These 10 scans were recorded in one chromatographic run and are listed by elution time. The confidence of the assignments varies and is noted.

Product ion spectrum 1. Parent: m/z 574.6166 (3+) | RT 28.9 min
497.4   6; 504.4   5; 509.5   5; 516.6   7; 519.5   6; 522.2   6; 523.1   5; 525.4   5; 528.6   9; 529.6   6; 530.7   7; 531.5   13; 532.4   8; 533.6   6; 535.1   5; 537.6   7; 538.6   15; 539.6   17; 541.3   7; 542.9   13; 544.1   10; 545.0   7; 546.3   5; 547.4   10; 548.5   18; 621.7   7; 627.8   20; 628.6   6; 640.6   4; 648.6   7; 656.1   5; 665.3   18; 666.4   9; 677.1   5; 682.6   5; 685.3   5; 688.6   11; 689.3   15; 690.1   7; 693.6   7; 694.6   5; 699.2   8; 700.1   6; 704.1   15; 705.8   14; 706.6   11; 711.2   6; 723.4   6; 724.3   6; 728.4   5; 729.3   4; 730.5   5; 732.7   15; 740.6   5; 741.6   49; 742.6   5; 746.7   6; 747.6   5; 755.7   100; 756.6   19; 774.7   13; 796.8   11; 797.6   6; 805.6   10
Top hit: none found

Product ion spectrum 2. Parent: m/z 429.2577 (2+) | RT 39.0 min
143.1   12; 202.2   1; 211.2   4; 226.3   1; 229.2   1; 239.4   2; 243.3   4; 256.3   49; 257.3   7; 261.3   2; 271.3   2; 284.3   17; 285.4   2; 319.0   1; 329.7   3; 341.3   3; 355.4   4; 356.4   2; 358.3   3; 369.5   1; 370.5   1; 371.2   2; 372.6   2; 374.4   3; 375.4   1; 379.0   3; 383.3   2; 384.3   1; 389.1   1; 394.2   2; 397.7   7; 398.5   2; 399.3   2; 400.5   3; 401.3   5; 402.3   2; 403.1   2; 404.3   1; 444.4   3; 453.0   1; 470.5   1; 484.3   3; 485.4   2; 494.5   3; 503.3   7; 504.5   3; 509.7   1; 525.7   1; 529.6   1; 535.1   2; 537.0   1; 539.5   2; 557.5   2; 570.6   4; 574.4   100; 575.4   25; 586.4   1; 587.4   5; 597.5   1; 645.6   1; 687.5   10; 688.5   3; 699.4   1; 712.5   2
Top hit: [Carbamidomethyl]-LLAELNK - 70% or something unlisted - 30%
Annotation:
- 143.1: a1
- 256.3: a2
- 284.3: b2
- 355.4: b3
- 374.4: y3
- 484.3: b4
- 503.3: y4
- 504.5: y4 iso1
- 574.4: y5
- 575.4: y5 iso1
- 687.5: y6
- 688.5: y6 iso1

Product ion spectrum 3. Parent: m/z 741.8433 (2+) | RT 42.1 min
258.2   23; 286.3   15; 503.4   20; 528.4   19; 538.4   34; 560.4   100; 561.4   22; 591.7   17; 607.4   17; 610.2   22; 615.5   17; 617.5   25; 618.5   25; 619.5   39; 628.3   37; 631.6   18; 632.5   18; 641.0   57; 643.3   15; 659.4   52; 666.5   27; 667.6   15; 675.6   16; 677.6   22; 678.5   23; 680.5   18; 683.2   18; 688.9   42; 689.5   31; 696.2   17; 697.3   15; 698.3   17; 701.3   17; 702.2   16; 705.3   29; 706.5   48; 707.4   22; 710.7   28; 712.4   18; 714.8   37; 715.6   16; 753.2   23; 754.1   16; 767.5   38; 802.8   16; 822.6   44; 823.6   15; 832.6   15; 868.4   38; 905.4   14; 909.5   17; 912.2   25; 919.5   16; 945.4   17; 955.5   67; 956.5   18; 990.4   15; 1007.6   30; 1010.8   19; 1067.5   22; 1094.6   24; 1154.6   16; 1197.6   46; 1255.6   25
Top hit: D[Carbamidomethyl]LGGQSTTQDFTR - 35% or [Carbamidomethyl]-DLGGQSTTQDFTR - 35% or something unlisted - 30%
Positional isomers that this scan does not fully resolve.
Annotation (first sequence):
- 258.2: a2 or y2-H2O
- 286.3: b2
- 528.4: b5
- 538.4: y4
- 615.5: b6
- 666.5: y5
- 667.6: y5 iso1
- 698.3: b7-H2O
- 767.5: y6
- 868.4: y7
- 945.4: b9
- 955.5: y8
- 956.5: y8 iso1
- 1197.6: y11

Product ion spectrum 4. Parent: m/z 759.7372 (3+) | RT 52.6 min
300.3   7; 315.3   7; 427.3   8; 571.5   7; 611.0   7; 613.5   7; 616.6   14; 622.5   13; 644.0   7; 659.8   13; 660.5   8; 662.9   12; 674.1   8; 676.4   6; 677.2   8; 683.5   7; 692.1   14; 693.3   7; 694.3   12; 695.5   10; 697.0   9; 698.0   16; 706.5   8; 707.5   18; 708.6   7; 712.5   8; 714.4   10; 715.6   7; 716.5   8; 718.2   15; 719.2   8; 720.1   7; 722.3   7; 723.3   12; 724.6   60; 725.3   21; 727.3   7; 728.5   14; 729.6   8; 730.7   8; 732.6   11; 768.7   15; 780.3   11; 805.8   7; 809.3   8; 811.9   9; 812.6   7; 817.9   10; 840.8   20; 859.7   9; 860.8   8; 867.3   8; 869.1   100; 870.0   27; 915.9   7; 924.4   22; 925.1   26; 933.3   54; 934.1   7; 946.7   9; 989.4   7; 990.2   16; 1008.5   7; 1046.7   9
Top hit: no confident match

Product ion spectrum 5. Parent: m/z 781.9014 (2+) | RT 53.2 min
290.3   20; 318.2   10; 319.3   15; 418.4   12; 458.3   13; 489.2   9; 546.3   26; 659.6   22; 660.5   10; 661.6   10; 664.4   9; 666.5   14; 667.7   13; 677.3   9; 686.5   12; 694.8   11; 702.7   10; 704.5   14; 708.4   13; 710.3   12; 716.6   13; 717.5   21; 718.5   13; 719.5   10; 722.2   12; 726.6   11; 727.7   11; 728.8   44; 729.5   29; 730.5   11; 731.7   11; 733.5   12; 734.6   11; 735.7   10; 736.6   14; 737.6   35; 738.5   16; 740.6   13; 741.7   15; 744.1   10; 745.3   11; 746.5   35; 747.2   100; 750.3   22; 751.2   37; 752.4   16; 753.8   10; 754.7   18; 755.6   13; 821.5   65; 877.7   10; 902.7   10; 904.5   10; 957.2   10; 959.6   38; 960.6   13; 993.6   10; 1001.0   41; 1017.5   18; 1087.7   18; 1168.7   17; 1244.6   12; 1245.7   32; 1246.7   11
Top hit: [Carbamidomethyl]-FLSAQGDQLGAVGSR - 65% or something unlisted - 35%
Annotation:
- 290.3: a2
- 318.2: b2
- 319.3: y3
- 418.4: y4
- 458.3: b4-H2O
- 489.2: y5
- 546.3: y6
- 661.6: b6
- 902.7: y9
- 904.5: b8
- 959.6: y10
- 960.6: y10 iso1
- 1017.5: b9
- 1087.7: y11
- 1244.6: b12
- 1245.7: y13
- 1246.7: y13 iso1

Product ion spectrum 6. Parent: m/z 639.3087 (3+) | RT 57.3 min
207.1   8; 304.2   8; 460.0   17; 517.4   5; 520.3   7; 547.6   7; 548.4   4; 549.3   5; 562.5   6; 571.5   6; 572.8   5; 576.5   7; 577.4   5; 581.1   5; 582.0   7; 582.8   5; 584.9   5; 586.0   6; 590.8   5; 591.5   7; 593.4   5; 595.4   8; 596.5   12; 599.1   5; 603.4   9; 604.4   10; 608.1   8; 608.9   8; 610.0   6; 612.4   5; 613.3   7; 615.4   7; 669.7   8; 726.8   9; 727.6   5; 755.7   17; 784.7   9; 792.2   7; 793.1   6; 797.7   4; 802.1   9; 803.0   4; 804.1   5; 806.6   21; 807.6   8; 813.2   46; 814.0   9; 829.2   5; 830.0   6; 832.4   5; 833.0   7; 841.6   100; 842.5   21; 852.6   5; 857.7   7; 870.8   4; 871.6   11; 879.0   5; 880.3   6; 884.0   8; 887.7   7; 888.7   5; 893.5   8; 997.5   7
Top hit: SFGDGDVSGEQLH[Carbamidomethyl]EILR - 35% or SFGDGDVSGEQLHE[Carbamidomethyl]ILR - 15% or SFGDGDVSGE[Carbamidomethyl]QLHEILR - 10% or SFGDGD[Carbamidomethyl]VSGEQLHEILR - 10% or something unlisted - 30%
Positional isomers that this scan does not fully resolve.
Annotation (first sequence):
- 207.1: a2
- 576.5: y9²⁺
- 726.8: y12²⁺
- 755.7: y13²⁺
- 813.2: y14²⁺
- 841.6: y15²⁺
- 871.6: b16²⁺

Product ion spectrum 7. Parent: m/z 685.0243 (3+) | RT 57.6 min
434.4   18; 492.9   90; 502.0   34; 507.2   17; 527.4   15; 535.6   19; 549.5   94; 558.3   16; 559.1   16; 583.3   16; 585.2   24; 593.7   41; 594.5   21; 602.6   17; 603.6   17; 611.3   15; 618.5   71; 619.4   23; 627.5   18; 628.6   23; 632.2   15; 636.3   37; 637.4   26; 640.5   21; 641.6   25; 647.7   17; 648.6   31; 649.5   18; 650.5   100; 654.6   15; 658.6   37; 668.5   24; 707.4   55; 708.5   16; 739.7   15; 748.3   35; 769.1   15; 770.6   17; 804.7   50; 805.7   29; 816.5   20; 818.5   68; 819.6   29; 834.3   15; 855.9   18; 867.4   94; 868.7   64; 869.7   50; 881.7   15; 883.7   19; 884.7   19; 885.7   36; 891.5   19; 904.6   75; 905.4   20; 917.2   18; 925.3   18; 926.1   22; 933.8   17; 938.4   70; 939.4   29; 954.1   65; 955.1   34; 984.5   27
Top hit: [Carbamidomethyl]-LLAHPTQPSLAC[Carbamidomethyl]AENFVK - 35% or LLAH[Carbamidomethyl]PTQPSLAC[Carbamidomethyl]AENFVK - 30% or something unlisted - 35%
Positional isomers that this scan does not fully resolve.
Annotation (first sequence):
- 434.4: y7²⁺
- 502.0: b9²⁺
- 507.2: y4
- 558.3: b10²⁺
- 618.5: y11²⁺
- 636.3: y5
- 707.4: y6
- 708.5: y6 iso1
- 818.5: b7
- 819.6: b7 iso1
- 867.4: y7
- 885.7: y16²⁺
- 904.6: b16²⁺
- 938.4: y8
- 939.4: y8 iso1
- 954.1: b17²⁺
- 984.5: b9-H2O

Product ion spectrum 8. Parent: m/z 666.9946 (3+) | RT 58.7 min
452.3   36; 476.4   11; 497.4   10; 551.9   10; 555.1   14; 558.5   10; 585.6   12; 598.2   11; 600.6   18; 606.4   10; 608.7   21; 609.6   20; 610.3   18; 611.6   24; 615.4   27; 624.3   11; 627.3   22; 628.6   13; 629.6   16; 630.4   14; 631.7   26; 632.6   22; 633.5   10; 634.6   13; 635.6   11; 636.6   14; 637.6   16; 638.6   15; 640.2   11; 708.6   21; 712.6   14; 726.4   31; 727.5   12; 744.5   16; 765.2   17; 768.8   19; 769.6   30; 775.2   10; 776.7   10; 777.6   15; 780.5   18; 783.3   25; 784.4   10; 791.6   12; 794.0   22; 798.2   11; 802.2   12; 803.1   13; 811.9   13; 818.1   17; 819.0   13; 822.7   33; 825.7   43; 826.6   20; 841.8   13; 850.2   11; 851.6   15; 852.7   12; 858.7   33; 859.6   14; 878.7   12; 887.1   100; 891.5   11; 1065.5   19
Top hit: [Carbamidomethyl]-C[Carbamidomethyl]PAVAAVGPVENLPDYNR - 25% or something unlisted - 75%
Annotation:
- 452.3: y3
- 555.1: b11²⁺
- 627.3: b6
- 637.6: y11²⁺
- 726.4: b7
- 727.5: b7 iso1
- 777.6: y6
- 783.3: b8
- 784.4: b8 iso1
- 891.5: y7 or y17²⁺

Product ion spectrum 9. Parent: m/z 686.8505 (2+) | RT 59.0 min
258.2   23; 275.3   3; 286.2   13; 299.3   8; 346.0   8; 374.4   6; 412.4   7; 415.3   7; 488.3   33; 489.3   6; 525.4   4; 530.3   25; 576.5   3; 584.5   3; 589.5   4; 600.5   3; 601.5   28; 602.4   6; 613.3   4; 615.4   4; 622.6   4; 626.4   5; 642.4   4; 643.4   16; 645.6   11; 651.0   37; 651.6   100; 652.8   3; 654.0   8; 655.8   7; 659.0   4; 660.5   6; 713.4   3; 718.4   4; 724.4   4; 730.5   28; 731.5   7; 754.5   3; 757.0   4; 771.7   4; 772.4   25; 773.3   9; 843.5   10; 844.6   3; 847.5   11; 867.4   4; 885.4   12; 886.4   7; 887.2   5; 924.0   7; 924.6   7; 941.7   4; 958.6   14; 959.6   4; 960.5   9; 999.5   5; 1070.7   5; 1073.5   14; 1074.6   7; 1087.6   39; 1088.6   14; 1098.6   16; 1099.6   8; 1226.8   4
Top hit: [Carbamidomethyl]-DIEDLELNVQK - 65% or D[Carbamidomethyl]IEDLELNVQK - 25%
Positional isomers that this scan does not fully resolve.
Annotation (first sequence):
- 258.2: a2 or y2-NH3
- 275.3: y2
- 286.2: b2
- 374.4: y3
- 415.3: b3
- 488.3: y4
- 489.3: y4 iso1
- 530.3: b4
- 584.5: y5-NH3
- 601.5: y5
- 602.4: y5 iso1
- 643.4: b5
- 713.4: y6-NH3
- 730.5: y6
- 731.5: y6 iso1
- 772.4: b6
- 773.3: b6 iso1
- 843.5: y7
- 844.6: y7 iso1
- 867.4: b7-H2O
- 885.4: b7
- 886.4: b7 iso1
- 958.6: y8
- 959.6: y8 iso1
- 999.5: b8
- 1087.6: y9
- 1088.6: y9 iso1
- 1098.6: b9
- 1099.6: b9 iso1

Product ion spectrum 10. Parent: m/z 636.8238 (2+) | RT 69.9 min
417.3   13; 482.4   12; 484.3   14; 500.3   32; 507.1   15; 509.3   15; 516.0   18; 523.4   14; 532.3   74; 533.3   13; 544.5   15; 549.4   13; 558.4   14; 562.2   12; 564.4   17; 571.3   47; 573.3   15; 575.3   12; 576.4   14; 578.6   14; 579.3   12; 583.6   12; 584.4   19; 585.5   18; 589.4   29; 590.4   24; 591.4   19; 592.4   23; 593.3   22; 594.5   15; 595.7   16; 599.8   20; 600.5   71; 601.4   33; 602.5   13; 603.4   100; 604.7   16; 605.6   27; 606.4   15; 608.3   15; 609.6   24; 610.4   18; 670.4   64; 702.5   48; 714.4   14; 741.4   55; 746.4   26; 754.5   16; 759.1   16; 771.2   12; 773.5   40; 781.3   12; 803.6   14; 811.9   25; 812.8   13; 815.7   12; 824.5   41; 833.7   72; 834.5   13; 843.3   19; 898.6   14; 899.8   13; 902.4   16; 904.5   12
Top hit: [Formyl]-LTQEAVADLER - 90%
Modifications: formylation on the N-terminus
Annotation:
- 417.3: y3
- 482.4: b4-H2O
- 500.3: b4
- 532.3: y4
- 533.3: y4 iso1
- 571.3: b5
- 603.4: y5
- 670.4: b6
- 702.5: y6
- 741.4: b7
- 773.5: y7

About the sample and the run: The sample originates from Drosophila melanogaster. The study identifies in vivo interaction partners of the toxic C9orf72 arginine-rich dipeptide repeat proteins (polyGR, polyPR) in adult Drosophila neurons. Tagged dipeptide proteins were expressed in adult neurons and purified by tandem affinity purification for LC-MS/MS, with polyGA as negative control and three independent replicates. Experimental condition: material: brain (adult neurons); genotype: elavGS-driven polyPR (90-100 repeats) with GSTAP tag; treatment: bait: polyPR; extract: tandem affinity purification (GSTAP). Enzymatic digestion was performed using trypsin. For these measurements the instrument was LTQ Orbitrap Velos and fragmentation was done by CID. Fragments were measured at unit resolution, so match them within 0.5 m/z.